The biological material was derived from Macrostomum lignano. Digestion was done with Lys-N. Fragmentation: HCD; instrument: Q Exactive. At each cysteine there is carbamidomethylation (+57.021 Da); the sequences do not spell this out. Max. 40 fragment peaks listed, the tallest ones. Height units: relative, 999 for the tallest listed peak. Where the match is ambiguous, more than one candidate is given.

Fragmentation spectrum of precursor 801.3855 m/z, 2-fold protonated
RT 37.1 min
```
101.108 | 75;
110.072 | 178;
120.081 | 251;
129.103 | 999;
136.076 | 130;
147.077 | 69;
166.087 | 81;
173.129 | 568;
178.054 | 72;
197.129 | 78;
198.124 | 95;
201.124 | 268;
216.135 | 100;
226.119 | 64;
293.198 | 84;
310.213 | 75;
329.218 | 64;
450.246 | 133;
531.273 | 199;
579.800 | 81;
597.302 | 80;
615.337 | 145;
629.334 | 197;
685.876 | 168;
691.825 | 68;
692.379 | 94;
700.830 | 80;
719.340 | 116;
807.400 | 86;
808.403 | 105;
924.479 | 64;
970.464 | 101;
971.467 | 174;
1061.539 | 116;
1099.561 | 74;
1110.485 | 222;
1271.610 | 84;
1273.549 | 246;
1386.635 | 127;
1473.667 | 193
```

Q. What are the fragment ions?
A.
y1: 166.087
y9: 1110.485
y10: 1273.549
y11: 1386.635
y12: 1473.667
b2: 216.135
b3: 329.218
b10++: 597.302
b2-H2O: 198.124
b9-NH3: 1061.539
b9-NH3++: 531.273
a1: 101.108
Imm-F: 120.081
Imm-Y: 136.076

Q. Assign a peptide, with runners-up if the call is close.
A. KSIYGERFPDENF
Chance of being right: 99%

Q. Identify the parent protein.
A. Peptidyl-prolyl cis-trans isomerase (A0A1I8HYP9), residues 102 to 114 (shared; other genes: 2).

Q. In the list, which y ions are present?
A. y1, y9, y10, y11 and y12.

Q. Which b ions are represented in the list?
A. b2, b3 and b10.